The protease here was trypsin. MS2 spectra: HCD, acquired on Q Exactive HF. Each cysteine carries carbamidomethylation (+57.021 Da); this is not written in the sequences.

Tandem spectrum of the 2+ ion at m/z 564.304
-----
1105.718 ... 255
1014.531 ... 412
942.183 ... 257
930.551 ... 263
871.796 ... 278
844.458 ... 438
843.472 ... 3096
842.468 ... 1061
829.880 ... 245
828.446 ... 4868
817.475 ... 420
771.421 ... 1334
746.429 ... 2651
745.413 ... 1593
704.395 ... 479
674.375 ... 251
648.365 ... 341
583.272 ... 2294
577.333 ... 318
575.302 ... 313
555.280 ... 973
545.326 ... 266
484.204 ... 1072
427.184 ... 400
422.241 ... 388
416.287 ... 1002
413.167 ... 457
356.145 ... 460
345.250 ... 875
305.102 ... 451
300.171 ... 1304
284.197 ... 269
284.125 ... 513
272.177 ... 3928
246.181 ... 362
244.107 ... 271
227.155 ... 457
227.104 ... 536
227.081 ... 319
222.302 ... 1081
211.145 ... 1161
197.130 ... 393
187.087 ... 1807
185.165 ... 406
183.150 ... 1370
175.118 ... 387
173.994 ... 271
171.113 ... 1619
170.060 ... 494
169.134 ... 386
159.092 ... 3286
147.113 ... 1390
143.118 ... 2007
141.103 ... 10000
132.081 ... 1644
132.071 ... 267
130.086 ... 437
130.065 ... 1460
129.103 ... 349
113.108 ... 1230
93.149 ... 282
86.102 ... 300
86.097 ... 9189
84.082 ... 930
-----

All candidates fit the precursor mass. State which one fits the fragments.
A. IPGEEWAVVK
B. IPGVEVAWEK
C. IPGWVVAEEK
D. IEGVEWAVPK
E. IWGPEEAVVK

Select E (IWGPEEAVVK). Totals of matched b and y ions: 6 for A, 3 for B, 5 for C, 3 for D and 10 for E.

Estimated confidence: 0.90
Labelled peaks: imm. K-NH3 at 84.082, imm. L/I at 86.097, y1-H2O at 129.103, y1-NH3 at 130.086, y1 at 147.113, imm. W at 159.092, y2 at 246.181, a2 at 272.177, int. GPE at 284.125, b2 at 300.171, y3 at 345.250, int. PEE at 356.145, int. GPEE at 413.167, y4 at 416.287, int. PEEA at 427.184, y5 at 545.326, y6 at 674.375, y7 at 771.421, y8 at 828.446, y9 at 1014.531